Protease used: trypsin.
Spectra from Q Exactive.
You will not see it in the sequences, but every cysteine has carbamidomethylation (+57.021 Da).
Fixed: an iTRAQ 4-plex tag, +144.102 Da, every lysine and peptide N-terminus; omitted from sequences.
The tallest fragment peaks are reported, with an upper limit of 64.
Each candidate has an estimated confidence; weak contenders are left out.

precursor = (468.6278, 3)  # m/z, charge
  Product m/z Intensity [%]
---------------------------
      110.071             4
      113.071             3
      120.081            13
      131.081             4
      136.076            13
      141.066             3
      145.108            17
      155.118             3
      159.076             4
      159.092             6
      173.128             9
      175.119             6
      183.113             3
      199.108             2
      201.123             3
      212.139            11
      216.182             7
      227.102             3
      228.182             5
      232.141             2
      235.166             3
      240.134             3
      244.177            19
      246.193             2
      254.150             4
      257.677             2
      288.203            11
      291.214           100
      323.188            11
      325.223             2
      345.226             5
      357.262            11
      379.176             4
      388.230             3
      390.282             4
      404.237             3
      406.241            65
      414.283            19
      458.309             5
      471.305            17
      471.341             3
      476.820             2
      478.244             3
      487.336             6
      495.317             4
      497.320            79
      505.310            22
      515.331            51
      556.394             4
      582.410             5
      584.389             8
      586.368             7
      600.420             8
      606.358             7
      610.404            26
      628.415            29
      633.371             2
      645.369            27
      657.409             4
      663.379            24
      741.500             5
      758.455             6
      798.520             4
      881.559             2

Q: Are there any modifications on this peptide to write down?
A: No modifications to list.

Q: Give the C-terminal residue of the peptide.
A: K, lysine.

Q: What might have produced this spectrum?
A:
1) VIGTLLGTVDK, probability 0.99

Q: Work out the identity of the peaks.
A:
291.214 y(1)
497.320 b(4)-H2O
406.241 y(2)
515.331 b(4)
628.415 b(5)
645.369 y(5)-H2O
610.404 b(5)-H2O
663.379 y(5)
505.310 y(3)
414.283 b(3)
244.177 b(1)
145.108 whole tag
357.262 b(2)
323.188 y(5)-H2O++
173.128 internal TV-CO
600.420 a(5)
216.182 a(1)
606.358 y(4)
487.336 a(4)
758.455 y(6)-H2O
741.500 b(6)
131.081 internal GT-CO
798.520 b(7)
159.076 internal GT
201.123 internal TV
141.066 internal GT-H2O
183.113 internal TV-H2O
388.230 y(2)-H2O
881.559 b(8)-H2O

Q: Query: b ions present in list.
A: b1, b2, b3, b4, b5, b6 and b7.

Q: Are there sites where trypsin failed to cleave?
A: Missed cleavages: none.

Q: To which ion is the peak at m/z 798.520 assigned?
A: m/z 798.520 = b(7); the first 7 residues (VIGTLLG), charge 1+.